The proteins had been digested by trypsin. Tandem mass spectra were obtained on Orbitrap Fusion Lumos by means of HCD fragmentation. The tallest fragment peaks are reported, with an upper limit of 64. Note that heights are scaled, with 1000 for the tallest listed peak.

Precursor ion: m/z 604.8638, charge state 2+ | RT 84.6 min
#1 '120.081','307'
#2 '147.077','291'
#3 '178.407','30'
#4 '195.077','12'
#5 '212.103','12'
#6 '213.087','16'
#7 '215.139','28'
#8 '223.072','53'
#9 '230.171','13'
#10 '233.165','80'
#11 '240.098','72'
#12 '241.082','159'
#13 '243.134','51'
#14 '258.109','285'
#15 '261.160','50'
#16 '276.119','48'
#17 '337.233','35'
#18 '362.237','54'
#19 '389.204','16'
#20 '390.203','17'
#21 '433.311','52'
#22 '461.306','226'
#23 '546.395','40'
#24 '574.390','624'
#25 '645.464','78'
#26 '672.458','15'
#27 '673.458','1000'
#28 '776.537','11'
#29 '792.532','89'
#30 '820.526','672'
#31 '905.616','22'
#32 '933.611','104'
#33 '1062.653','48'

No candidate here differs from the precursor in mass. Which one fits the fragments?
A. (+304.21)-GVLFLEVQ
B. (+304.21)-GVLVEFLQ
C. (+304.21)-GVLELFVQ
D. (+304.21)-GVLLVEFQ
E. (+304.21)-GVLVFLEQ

Answer: E

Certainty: 99%
Assignments: b4 at 673.458 | b5 at 820.526 | b3 at 574.390 | immonium F at 120.081 | y1 at 147.077 | y2-H2O at 258.109 | b2 at 461.306 | b6 at 933.611 | a5 at 792.532 | int. FL-CO at 233.165 | a4 at 645.464 | b1 at 362.237 | a2 at 433.311 | int. LE at 243.134 | int. FL at 261.160 | b7 at 1062.653 | y2 at 276.119 | a3 at 546.395 | int. LE-CO at 215.139 | a6 at 905.616 | int. FLE at 390.203 | y3 at 389.204